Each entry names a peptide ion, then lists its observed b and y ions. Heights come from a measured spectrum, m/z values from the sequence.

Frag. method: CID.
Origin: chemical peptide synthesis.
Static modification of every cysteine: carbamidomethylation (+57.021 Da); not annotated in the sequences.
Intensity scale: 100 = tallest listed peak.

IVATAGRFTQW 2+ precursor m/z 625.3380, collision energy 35
205.097 22 y1
213.160 18 b2
284.197 11 b3
333.156 20 y2
385.245 10 b4
408.740 1 b8(2+)
433.219 4 y7(2+)
434.203 12 y3
456.282 23 b5
459.264 4 b9(2+)
483.743 3 y8(2+)
513.303 3 b6
519.262 40 y9(2+)
523.293 63 b10(2+)
568.796 4 y10(2+)
581.272 16 y4
669.404 23 b7
737.373 6 y5
794.394 76 y6
816.473 25 b8
865.432 31 y7
917.520 55 b9
966.479 29 y8
1037.516 64 y9
1045.579 100 b10
1136.585 1 y10

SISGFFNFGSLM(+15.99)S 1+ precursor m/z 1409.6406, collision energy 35
492.245 5 b5
510.223 2 y5
639.314 10 b6
657.291 54 y6
753.357 12 b7
771.334 53 y7
900.425 35 b8
918.403 38 y8
957.446 25 b9
1044.479 15 b10
1065.471 14 y9
1122.492 88 y10
1157.563 47 b11
1209.525 94 y11
1304.598 100 b12
1322.609 6 y12

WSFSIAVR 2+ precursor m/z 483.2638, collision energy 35
175.119 9 y1
273.174 1 y5(2+)
274.187 43 y2
345.224 40 y3
421.187 4 b3
458.309 16 y4
508.219 4 b4
545.341 37 y5
621.303 5 b5
692.409 100 y6
779.441 19 y7
791.409 2 b7

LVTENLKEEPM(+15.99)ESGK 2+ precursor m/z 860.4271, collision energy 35
291.166 12 y3
582.284 6 y10(2+)
639.306 19 y11(2+)
664.297 94 y6
670.377 25 b6
703.827 6 y12(2+)
754.351 100 y13(2+)
793.340 31 y7
798.472 12 b7
803.885 12 y14(2+)
922.382 69 y8
927.515 31 b8
1050.477 69 y9
1056.557 94 b9
1163.561 19 y10
1277.604 25 y11
1429.688 19 b12
1507.694 12 y13
1516.720 6 b13

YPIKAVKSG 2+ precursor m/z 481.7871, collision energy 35
163.071 12 y2
261.123 23 b2
291.166 11 y3
295.187 2 y6(2+)
351.729 10 y7(2+)
374.207 12 b3
390.235 8 y4
400.255 93 y8(2+)
400.755 100 b7(2+)
444.271 57 b8(2+)
461.272 26 y5
502.302 8 b4
573.340 6 b5
589.367 40 y6
672.408 33 b6
702.451 38 y7
799.504 12 y8
800.503 35 b7

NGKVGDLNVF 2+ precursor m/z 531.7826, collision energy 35
166.086 7 y1
265.155 5 y2
300.167 5 b3
379.198 2 y3
399.709 26 b8(2+)
449.243 100 b9(2+)
456.257 2 b5
492.282 3 y4
571.283 4 b6
664.330 4 y6
684.367 6 b7
763.398 8 y7
798.410 31 b8
891.493 1 y8
897.479 20 b9

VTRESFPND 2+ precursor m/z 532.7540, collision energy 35
201.123 1 b2
248.088 2 y2
345.140 61 y3
357.224 1 b3
360.687 1 b6(2+)
409.214 7 b7(2+)
466.235 31 b8(2+)
486.267 2 b4
492.209 8 y4
573.299 8 b5
720.367 100 b6
817.420 2 b7
864.385 3 y7

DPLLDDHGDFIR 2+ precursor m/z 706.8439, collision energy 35
326.171 6 b3
435.271 8 y3
439.255 4 b4
487.720 1 y8(2+)
544.262 9 y9(2+)
550.298 2 y4
554.282 5 b5
600.804 12 y10(2+)
607.320 7 y5
649.330 100 y11(2+)
669.309 3 b6
744.379 12 y6
806.368 3 b7
859.406 8 y7
863.389 3 b8
974.433 21 y8
978.416 6 b9
1087.517 10 y9
1200.601 1 y10
1238.569 2 b11

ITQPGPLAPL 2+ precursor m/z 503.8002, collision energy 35
215.139 3 b2
229.155 75 y2
300.192 27 y3
343.198 23 b3
413.276 3 y4
440.250 7 b4
497.272 14 b5
510.329 15 y5
567.350 6 y6
664.403 100 y7
707.409 32 b7
778.446 83 b8
875.499 14 b9
893.509 3 y9

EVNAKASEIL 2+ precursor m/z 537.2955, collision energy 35
229.118 12 b2
245.186 30 y2
330.700 4 y6(2+)
343.161 4 b3
374.229 9 y3
414.198 9 b4
415.206 8 b8(2+)
423.240 5 y8(2+)
461.261 5 y4
471.748 100 b9(2+)
472.774 29 y9(2+)
542.293 3 b5
613.330 4 b6
660.393 17 y6
700.362 10 b7
731.430 10 y7
829.405 60 b8
845.473 45 y8
942.489 53 b9

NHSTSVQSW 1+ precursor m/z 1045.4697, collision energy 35
339.141 6 b3
420.188 9 y3
440.189 13 b4
519.256 3 y4
527.221 14 b5
606.288 2 y5
626.289 70 b6
707.336 10 y6
754.348 100 b7
794.368 27 y7
841.380 86 b8
931.427 30 y8

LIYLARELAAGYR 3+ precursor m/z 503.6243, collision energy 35
227.175 11 b2
338.182 1 y2
365.734 2 b6(2+)
390.239 4 b3
395.204 10 y3
430.255 2 b7(2+)
466.241 18 y4
468.257 3 y8(2+)
486.797 13 b8(2+)
522.316 12 b9(2+)
537.278 17 y5
557.835 9 b10(2+)
560.317 8 y10(2+)
641.849 100 y11(2+)
650.362 1 y6
698.391 4 y12(2+)
779.405 1 y7
859.504 4 b7

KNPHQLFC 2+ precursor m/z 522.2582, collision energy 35
179.048 72 y1
243.145 13 b2
303.161 4 b5(2+)
326.117 80 y2
340.198 2 b3
352.663 1 y5(2+)
359.703 11 b6(2+)
401.189 2 y6(2+)
433.238 100 b7(2+)
439.201 23 y3
458.211 2 y7(2+)
477.257 49 b4
567.260 20 y4
605.315 35 b5
704.318 20 y5
718.399 64 b6
801.371 57 y6
865.468 85 b7
915.414 16 y7

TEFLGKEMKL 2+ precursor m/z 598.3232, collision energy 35
231.098 55 b2
260.197 14 y2
324.691 5 y5(2+)
338.687 5 b6(2+)
353.202 9 y6(2+)
378.166 45 b3
391.237 20 y3
409.744 3 y7(2+)
483.278 100 y8(2+)
491.250 12 b4
520.280 20 y4
532.776 91 b9(2+)
548.271 16 b5
648.375 9 y5
676.366 6 b6
705.396 48 y6
805.409 33 b7
818.480 38 y7
936.450 38 b8
965.549 39 y8
1064.544 6 b9